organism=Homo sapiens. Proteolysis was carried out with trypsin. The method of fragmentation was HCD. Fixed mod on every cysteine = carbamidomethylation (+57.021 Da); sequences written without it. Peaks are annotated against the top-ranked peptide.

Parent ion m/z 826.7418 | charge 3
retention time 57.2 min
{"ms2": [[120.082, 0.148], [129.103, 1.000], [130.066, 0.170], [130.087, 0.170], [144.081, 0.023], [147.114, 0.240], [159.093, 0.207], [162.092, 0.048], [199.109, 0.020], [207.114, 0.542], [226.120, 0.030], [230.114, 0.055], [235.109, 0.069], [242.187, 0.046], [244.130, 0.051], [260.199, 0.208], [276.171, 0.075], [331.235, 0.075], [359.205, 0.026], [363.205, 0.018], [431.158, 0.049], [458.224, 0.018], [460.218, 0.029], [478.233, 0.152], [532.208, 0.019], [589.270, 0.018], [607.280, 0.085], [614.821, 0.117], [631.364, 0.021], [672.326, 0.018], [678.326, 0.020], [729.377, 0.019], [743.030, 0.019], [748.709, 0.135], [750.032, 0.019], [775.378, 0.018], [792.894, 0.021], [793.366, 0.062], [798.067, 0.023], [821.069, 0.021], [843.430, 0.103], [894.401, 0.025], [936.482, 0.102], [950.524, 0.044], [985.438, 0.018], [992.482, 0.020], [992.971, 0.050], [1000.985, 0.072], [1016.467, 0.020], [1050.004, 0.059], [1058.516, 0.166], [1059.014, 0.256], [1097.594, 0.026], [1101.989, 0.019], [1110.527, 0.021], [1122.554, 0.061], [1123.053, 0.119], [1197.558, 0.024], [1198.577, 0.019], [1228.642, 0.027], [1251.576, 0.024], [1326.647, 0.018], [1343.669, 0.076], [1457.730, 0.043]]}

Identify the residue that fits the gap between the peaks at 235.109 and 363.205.
Observed 128.096, residue mass 128.095, matched to lysine (K).

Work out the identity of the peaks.
147.114: y1 +K
260.199: y2 +L
331.235: y3 +A
631.364: y5 +NW
950.524: y7 +YR
1097.594: y8 +F
1228.642: y9 +M
614.821: y9^2
1343.669: y10 +D
672.326: y10^2
792.894: y12^2 +QL
843.430: y13^2 +T
936.482: y14^2 +W
1000.985: y15^2 +E
1058.516: y16^2 +D
1122.554: y17^2 +K
748.709: y17^3
235.109: b2 +SF
363.205: b3 +K
478.233: b4 +D
607.280: b5 +E
793.366: b6 +W
894.401: b7 +T
129.103: y1-H2O
130.087: y1-NH3
242.187: y2-H2O
1326.647: y10-NH3
992.482: y15-NH3^2
1050.004: y16-NH3^2
460.218: b4-H2O
589.270: b5-H2O
207.114: a2
821.069: p-NH3^3
230.114: internal TQ
244.130: internal KD
276.171: internal FK
431.158: internal DEW
458.224: internal TQLD
532.208: internal DEWT
120.082: imm(F)
159.093: imm(W)
1059.014: y16^2 M+1
1123.053: y17^2 M+1

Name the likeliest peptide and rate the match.
SFKDEWTQLDMFYRNWALK
Confidence: very high
Competing matches: n/a